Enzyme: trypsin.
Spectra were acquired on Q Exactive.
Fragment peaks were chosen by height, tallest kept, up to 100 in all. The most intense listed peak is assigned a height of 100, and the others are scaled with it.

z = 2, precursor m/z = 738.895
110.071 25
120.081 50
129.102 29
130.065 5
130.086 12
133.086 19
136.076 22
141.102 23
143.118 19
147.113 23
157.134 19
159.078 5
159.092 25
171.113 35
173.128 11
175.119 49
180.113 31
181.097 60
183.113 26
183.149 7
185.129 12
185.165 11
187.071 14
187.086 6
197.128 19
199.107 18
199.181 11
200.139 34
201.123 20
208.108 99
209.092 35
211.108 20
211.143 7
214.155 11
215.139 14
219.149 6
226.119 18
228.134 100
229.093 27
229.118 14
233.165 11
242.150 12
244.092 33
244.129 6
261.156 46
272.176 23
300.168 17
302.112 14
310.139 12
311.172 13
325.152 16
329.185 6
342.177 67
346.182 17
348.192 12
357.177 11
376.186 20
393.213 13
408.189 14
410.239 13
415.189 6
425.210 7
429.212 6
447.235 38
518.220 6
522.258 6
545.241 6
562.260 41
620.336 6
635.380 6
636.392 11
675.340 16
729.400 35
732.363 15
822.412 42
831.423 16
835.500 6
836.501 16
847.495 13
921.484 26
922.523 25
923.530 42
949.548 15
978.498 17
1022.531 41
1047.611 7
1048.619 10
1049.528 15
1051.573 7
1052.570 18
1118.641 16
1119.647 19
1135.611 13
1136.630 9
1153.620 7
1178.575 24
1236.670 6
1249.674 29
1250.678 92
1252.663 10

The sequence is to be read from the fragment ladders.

With a charge of 2+, the precursor at m/z 738.895 amounts to 1475.775 Da as a neutral molecule.

Start at 19.018 (water plus a proton) and follow the y series from the C-terminus:
y1 147.113: +128.095 = K
y2 261.156: +114.043 = N
y3 447.235: +186.079 = W
y4 562.260: +115.025 = D
y5 675.340: +113.080 = L/I
y6 822.412: +147.072 = F
y7 921.484: +99.072 = V
y8 1022.531: +101.047 = T
y9 1135.611: +113.080 = L/I
Delta mass, final y ion to intact peptide (MH+): 341.17 = a gap (residues unknown)

Here is the b series, read from the N-terminus and starting from a proton (1.007):
b2 228.134: +227.127 = a gap consistent with A + R, or L/I + N, or Q + V
b3 342.177: +114.043 = N

What the steps support is [gap 227.127]NLTVFLDWNK; they leave the rest open. L stands for leucine or isoleucine, which have the same mass.

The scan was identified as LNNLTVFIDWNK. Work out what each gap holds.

LN weighs 227.127, for the gap of 227.127.
Calculated mass 1475.777 Da; observed 1475.775 Da.

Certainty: confident
Peak labels: 120.081: immonium F; 129.102: y1-H2O; 130.086: y1-NH3; 147.113: y1; 159.092: immonium W; 200.139: a2; 211.108: b2-NH3; 228.134: b2; 244.129: y2-NH3; 261.156: y2; 325.152: b3-NH3; 342.177: b3; 348.192: int(TVF); 376.186: int(FID); 447.235: y3; 545.241: y4-NH3; 562.260: y4; 675.340: y5; 822.412: y6; 921.484: y7; 1022.531: y8; 1135.611: y9